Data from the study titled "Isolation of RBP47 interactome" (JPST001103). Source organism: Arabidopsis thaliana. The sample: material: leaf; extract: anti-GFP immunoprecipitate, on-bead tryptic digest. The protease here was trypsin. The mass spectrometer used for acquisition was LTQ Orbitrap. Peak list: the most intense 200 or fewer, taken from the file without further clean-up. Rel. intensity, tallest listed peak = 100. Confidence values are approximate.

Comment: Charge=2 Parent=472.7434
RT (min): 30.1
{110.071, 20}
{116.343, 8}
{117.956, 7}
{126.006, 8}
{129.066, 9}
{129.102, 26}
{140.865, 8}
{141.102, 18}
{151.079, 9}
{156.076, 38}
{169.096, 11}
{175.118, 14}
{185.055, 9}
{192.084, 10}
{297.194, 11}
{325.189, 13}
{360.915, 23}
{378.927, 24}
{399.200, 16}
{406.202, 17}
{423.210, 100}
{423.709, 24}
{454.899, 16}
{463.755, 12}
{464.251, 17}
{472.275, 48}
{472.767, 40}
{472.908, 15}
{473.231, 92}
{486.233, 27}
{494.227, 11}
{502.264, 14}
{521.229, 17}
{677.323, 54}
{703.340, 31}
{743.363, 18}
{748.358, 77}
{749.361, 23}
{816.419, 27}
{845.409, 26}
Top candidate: VPAGVDSGSR
ID confidence: confident
PTMs: none | Molecular formula: C38H65N13O15 | Error: -0.1 ppm | Share of listed intensity explained: 42% | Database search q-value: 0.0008 | Measured neutral mass: 943.472 Da
Peak labels:
internal-AG	129.066
internal-PA-CO	141.102
internal-PA	169.096
y1	175.118
a4	297.194
b4	325.189
y4	406.202
y9++	423.210
y9++ 13C	423.709
y5	521.229
y7	677.323
y8	748.358
y8 13C	749.361
y9	845.409